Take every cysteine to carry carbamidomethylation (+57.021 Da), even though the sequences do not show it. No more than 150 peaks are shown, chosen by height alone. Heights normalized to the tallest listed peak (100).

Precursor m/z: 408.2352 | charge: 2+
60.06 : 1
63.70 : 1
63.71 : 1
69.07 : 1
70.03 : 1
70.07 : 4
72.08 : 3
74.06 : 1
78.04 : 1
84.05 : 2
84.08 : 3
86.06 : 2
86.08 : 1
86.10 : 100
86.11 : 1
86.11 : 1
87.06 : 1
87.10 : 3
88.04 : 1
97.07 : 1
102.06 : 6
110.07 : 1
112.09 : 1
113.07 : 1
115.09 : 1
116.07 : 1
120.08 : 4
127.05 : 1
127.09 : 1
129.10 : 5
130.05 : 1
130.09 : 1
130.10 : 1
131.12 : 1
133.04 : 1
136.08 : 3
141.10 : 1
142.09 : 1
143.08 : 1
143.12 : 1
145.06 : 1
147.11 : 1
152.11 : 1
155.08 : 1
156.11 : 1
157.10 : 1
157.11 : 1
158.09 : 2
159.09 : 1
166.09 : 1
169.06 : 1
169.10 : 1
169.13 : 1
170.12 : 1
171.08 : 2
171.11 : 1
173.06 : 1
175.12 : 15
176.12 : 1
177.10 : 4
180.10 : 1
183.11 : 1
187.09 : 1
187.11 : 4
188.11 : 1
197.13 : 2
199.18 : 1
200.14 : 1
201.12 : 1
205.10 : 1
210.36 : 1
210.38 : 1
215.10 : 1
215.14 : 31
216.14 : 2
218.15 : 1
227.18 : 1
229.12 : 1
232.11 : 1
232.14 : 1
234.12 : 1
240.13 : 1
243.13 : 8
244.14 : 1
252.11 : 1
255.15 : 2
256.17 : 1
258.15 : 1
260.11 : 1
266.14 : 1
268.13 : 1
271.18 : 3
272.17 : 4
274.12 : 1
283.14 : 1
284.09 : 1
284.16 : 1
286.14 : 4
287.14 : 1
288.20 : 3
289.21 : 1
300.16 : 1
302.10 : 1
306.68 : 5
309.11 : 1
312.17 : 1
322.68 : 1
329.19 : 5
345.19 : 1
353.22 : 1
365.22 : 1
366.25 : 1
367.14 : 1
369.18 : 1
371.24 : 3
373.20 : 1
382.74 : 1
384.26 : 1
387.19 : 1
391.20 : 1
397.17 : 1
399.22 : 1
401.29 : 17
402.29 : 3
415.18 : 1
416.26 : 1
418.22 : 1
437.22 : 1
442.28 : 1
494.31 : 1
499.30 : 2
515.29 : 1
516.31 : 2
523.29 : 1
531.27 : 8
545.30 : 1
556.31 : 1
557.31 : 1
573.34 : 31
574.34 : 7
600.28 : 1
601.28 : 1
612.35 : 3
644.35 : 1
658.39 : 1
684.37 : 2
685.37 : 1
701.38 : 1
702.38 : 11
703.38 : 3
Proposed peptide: LEGDLLR, almost certain, 99%
Mass error: +1.2 ppm
Bond coverage: 6 of 6
What each peak is:
E-H2O immonium: 84.05
L/I immonium: 86.10
D immonium: 88.04
E immonium: 102.06
R-NH3 immonium: 112.09
internal-GD-CO: 145.06
y1-H2O: 157.11
y1-NH3: 158.09
internal-GD: 173.06
y1: 175.12
y1 iso1: 176.12
internal-LL-CO: 199.18
internal-DL-CO: 201.12
a2: 215.14
a2 iso1: 216.14
internal-LL: 227.18
internal-DL: 229.12
b2: 243.13
b2 iso1: 244.14
y2-NH3: 271.18
internal-EGD-H2O: 284.09
internal-GDL: 286.14
internal-GDL iso1: 287.14
y2: 288.20
y2 iso1: 289.21
b3: 300.16
internal-EGD: 302.10
y3-NH3: 384.26
a4: 387.19
b4-H2O: 397.17
internal-GDLL: 399.22
y3: 401.29
y3 iso1: 402.29
b4: 415.18
y4: 516.31
y5-NH3: 556.31
y5-NH3 iso1: 557.31
y5: 573.34
y5 iso1: 574.34
y6-H2O: 684.37
y6-H2O iso1: 685.37
y6: 702.38
y6 iso1: 703.38

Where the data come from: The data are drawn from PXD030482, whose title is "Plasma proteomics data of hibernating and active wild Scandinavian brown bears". The sample was sourced from Ursus arctos arctos. Experimental condition: material: blood plasma (EDTA); extract: 50K MWCO filter permeate. For digestion, trypsin was used. Note that the data were acquired on Q Exactive HF with HCD fragmentation.